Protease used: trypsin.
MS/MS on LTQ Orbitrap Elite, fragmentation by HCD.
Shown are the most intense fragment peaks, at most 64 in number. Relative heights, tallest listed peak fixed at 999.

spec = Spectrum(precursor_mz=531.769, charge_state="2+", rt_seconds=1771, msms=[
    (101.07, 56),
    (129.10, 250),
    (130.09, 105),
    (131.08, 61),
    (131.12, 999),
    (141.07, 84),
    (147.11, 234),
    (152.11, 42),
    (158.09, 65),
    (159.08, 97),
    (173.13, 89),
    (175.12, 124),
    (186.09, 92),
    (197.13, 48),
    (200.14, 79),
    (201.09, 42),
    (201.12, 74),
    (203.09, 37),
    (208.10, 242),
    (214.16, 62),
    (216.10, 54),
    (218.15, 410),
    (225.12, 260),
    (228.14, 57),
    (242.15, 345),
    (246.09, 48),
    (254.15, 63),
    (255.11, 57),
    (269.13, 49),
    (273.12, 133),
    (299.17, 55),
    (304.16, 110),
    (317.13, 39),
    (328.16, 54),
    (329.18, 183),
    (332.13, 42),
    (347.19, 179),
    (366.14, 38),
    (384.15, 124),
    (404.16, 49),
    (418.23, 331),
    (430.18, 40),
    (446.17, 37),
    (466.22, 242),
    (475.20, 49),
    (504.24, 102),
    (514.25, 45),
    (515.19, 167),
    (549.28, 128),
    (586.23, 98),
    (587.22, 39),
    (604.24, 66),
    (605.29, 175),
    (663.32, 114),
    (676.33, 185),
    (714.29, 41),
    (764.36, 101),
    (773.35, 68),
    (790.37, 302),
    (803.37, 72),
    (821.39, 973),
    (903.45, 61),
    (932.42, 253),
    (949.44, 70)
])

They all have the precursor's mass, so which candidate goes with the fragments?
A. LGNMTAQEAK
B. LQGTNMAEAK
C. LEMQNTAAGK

Final answer: B, LQGTNMAEAK.

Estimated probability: 99%
Peak identities:
| m/z | ion |
|---|---|
| 101.07 | immonium Q |
| 129.10 | y1-H2O |
| 130.09 | y1-NH3 |
| 147.11 | y1 |
| 158.09 | internal QG-CO |
| 186.09 | internal QG |
| 200.14 | y2-H2O |
| 201.09 | internal AE |
| 201.12 | y2-NH3 |
| 203.09 | internal MA |
| 214.16 | a2 |
| 216.10 | internal TN |
| 218.15 | y2 |
| 225.12 | b2-NH3 |
| 242.15 | b2 |
| 246.09 | internal NM |
| 255.11 | internal GTN-H2O |
| 273.12 | internal GTN |
| 299.17 | b3 |
| 317.13 | internal NMA |
| 329.18 | y3-H2O |
| 332.13 | internal MAE |
| 347.19 | y3 |
| 404.16 | internal GTNM |
| 418.23 | y4 |
| 446.17 | internal NMAE |
| 466.22 | y9-H2O^2+ |
| 549.28 | y5 |
| 663.32 | y6 |
| 764.36 | y7 |
| 803.37 | y8-H2O |
| 821.39 | y8 |
| 932.42 | y9-NH3 |
| 949.44 | y9 |
Likely co-fragmented peptide: ASLNATAEER (2+), giving b2 159.08, y1 175.12, y2 304.16, y4 504.24, y5 605.29, y6 676.33, y7 790.37